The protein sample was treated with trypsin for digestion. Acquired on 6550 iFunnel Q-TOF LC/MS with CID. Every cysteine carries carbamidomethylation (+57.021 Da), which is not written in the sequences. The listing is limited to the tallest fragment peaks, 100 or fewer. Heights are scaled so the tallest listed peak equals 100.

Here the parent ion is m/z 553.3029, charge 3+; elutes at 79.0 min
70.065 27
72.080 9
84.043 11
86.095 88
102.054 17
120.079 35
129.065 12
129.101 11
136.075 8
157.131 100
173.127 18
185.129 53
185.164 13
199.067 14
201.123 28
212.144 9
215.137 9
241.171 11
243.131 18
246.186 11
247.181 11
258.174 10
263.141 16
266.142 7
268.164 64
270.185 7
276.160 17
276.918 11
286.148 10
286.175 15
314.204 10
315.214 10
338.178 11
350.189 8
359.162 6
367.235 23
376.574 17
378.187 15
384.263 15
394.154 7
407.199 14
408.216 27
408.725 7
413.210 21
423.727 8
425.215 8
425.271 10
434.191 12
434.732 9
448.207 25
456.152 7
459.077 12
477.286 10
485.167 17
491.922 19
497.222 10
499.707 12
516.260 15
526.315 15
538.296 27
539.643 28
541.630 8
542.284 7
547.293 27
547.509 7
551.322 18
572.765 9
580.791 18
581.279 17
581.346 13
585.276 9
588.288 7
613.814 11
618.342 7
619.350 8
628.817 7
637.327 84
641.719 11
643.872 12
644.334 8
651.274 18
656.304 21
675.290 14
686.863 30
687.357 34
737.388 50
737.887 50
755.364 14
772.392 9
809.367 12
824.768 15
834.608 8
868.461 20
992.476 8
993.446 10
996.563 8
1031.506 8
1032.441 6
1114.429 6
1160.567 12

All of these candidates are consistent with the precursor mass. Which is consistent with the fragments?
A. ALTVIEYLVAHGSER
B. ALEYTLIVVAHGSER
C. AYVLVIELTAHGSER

Candidate A, ALTVIEYLVAHGSER. How many b and y ions does each candidate match? 14 for A, 6 for B and 3 for C.

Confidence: secure
Fragment annotation:
* 157.131 = a2
* 86.095 = imm. L/I
* 637.327 = y11^2
* 268.164 = b3-H2O
* 185.129 = b2
* 737.887 = y13^2 isotope
* 737.388 = y13^2
* 686.863 = y12^2
* 201.123 = TV internal
* 547.293 = precursor-H2O^3
* 448.207 = y4
* 367.235 = b4-H2O
* 656.304 = y6
* 868.461 = y8
* 580.791 = y10^2
* 173.127 = TV-CO internal
* 243.131 = IE internal
* 102.054 = imm. E
* 516.260 = y9^2
* 286.175 = b3
* 378.187 = y7^2
* 1160.567 = y10
* 84.043 = imm. E-H2O
* 314.204 = LTV internal
* 286.148 = y2-H2O
* 434.732 = y8^2
* 585.276 = y5
* 215.137 = LT internal
* 72.080 = imm. V
* 136.075 = imm. Y
* 628.817 = y11-NH3^2